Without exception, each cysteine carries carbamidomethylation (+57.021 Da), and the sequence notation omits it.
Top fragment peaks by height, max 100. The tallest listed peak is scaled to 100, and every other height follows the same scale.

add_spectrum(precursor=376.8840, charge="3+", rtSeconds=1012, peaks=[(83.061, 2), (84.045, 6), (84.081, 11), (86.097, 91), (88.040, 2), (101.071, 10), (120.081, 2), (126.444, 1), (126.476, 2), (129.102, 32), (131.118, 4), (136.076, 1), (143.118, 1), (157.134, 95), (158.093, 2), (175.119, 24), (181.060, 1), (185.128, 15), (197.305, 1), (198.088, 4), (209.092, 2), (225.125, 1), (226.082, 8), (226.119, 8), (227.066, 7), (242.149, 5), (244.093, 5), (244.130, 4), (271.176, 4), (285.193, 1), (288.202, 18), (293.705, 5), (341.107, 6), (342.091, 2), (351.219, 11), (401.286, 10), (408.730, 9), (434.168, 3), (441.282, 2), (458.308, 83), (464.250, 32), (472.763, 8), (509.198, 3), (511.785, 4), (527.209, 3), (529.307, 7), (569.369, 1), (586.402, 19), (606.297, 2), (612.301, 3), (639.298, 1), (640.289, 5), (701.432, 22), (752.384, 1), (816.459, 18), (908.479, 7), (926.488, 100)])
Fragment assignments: 175.119 -> y_1 +R; 288.202 -> y_2 +I; 401.286 -> y_3 +I; 458.308 -> y_4 +G; 586.402 -> y_5 +K; 293.705 -> y_5(2+); 701.432 -> y_6 +D; 351.219 -> y_6(2+); 816.459 -> y_7 +D; 408.730 -> y_7(2+); 472.763 -> y_8(2+) +Q; 529.307 -> y_9(2+) +L; 185.128 -> b_2 +AL; 158.093 -> y_1-17; 271.176 -> y_2-17; 441.282 -> y_4-17; 464.250 -> y_8-17(2+); 157.134 -> a_2; 285.193 -> a_3; 242.149 -> int. LQ; 244.093 -> int. QD; 244.130 -> int. DK; 84.045 -> imm. Q-17; 84.081 -> imm. K-17; 86.097 -> imm. L/I; 88.040 -> imm. D; 101.071 -> imm. Q
Peptide matches:
1. ALQDDKGIIR - firm, 99%
PTMs: none | Share of listed intensity explained: 70% | Bonds covered: 9 of 9 | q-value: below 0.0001 | Organism: Sordaria macrospora | Residues whose order the peaks leave open: none

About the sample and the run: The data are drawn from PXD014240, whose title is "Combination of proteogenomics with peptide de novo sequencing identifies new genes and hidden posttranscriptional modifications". The biological material was derived from Sordaria macrospora. Conditions of this sample: strain: R19027 (wild type); genotype: wild type; genome: PRJNA391581; material: mycelium; time: 7 days; medium: BMM liquid medium; method: trypsin digestion, pH 8. Protease: trypsin.